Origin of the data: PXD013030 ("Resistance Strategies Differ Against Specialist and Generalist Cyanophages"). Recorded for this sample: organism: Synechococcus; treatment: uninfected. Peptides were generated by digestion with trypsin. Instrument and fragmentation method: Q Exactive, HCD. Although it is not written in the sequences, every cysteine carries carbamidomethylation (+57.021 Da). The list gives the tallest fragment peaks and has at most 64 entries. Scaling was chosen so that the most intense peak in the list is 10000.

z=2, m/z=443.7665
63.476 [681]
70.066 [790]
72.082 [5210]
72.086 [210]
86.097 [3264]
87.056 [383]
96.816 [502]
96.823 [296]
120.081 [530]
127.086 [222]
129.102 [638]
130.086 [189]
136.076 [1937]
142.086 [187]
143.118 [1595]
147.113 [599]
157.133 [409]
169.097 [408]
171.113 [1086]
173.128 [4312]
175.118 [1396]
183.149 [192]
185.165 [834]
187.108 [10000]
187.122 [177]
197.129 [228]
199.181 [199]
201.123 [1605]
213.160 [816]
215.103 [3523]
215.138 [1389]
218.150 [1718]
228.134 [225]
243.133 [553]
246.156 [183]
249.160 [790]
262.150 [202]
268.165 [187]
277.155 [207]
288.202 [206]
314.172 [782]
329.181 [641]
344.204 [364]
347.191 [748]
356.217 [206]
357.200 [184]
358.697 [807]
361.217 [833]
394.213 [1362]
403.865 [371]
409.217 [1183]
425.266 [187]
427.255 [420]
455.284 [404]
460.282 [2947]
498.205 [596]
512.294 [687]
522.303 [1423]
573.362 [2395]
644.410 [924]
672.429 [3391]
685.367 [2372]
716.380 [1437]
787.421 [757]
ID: DVVLLEAK - 0.99
Mods: none; Formula: C40H71N9O13; Monoisotopic mass: 885.5171 Da; Error: +1.5 ppm; Backbone bonds with an ion: 6 of 7
Annotation: 72.082 (V immonium), 86.097 (L/I immonium), 129.102 (y1-H2O), 130.086 (y1-NH3), 147.113 (y1), 185.165 (int. VL-CO), 187.108 (a2), 201.123 (y2-NH3), 213.160 (int. VL), 215.103 (b2), 215.138 (int. LE-CO), 218.150 (y2), 243.133 (int. LE), 314.172 (b3), 329.181 (y3-H2O), 347.191 (y3), 356.217 (int. LLE), 427.255 (b4), 455.284 (int. VLLE), 460.282 (y4), 573.362 (y5), 672.429 (y6)